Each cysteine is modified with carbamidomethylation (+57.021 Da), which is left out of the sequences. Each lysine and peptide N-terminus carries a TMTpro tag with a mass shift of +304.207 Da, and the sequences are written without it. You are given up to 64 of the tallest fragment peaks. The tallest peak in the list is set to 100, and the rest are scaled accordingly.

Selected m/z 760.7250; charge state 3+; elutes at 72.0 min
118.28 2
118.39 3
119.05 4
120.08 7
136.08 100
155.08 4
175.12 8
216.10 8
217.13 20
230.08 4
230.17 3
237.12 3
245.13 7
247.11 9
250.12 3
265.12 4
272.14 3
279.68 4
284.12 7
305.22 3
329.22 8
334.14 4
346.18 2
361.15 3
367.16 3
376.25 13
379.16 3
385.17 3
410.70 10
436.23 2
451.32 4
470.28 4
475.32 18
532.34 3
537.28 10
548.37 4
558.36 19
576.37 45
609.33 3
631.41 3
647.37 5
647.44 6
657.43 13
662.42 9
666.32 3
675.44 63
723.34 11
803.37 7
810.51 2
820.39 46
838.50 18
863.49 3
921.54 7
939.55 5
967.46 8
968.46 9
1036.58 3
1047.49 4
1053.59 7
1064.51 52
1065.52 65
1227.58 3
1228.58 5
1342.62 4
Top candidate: AVTVYTNYPFPGETFNR
Reliability: confident
Monoisotopic mass: 2279.1547 Da
Matched intensity: 89%
Protein's organism: Homo sapiens
Fragment assignments: 136.08 immonium Y; 1065.52 y9+ M+1; 675.44 b4+; 1064.51 y9+; 820.39 y7+; 576.37 b3+; 217.13 internal PF-CO; 558.36 b3-H2O+; 475.32 b2+; 838.50 b5+; 657.43 b4-H2O+; 376.25 b1+; 723.34 y6+; 410.70 y7++; 537.28 y4+; 247.11 internal YT-H2O; 968.46 y8+ M+1; 175.12 y1+; 967.46 y8+; 216.10 internal TN; 921.54 b6-H2O+; 1053.59 b7+; 803.37 y13++; 120.08 immonium F; 245.13 internal PF; 284.12 internal PGE; 647.44 a4+; 939.55 b6+; 1228.58 y10+ M+1; 155.08 internal PG; 265.12 internal YT; 1047.49 y9-NH3+; 548.37 a3+; 379.16 internal YTN; 272.14 y2-NH3+; 1227.58 y10+; 305.22 intact tag; 361.15 internal YTN-H2O; 385.17 internal PGET; 666.32 y5+; 237.12 internal YT-CO; 436.23 y3+; 810.51 a5+

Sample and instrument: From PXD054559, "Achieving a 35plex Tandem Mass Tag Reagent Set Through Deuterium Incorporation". Taxon: Homo sapiens. The sample: material: cells. Digest: trypsin. Ions fragmented via HCD.